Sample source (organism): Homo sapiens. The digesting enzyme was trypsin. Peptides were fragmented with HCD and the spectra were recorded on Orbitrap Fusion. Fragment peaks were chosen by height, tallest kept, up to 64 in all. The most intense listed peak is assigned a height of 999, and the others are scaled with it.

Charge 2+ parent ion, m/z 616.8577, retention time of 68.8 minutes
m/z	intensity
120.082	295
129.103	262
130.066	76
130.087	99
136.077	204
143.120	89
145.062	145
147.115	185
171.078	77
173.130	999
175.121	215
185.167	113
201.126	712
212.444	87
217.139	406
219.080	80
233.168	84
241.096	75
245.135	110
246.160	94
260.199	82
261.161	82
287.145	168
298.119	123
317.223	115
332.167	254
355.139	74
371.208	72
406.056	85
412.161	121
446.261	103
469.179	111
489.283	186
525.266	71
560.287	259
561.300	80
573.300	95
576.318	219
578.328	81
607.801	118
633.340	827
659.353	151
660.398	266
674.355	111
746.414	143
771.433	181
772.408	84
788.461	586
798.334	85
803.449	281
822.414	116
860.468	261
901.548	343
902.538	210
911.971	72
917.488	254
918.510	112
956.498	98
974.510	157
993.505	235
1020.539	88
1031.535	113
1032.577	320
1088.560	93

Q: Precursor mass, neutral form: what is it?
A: The calculation (m/z − 1.00728) × 2 returns 1231.701 Da.

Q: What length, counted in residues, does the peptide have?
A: Peptide length = 11 residues.

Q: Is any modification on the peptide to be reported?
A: No reportable modification.

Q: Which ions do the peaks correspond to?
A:
147.115 → y1 +K
317.223 → y3 +AV
446.261 → y4 +E
660.398 → y6 +TL
788.461 → y7 +Q
901.548 → y8 +I
1032.577 → y9 +M
201.126 → b2 +SL
332.167 → b3 +M
573.300 → b5 +IQ
674.355 → b6 +T
129.103 → y1-18
130.087 → y1-17
771.433 → y7-17
173.130 → a2

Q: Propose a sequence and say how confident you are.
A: SLMIQTLEAVK (99%)

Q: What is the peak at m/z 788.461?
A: Peak at m/z 788.461, assigned y7: the last 7 residues (QTLEAVK), charge 1+.

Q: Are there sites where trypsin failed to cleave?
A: There are none.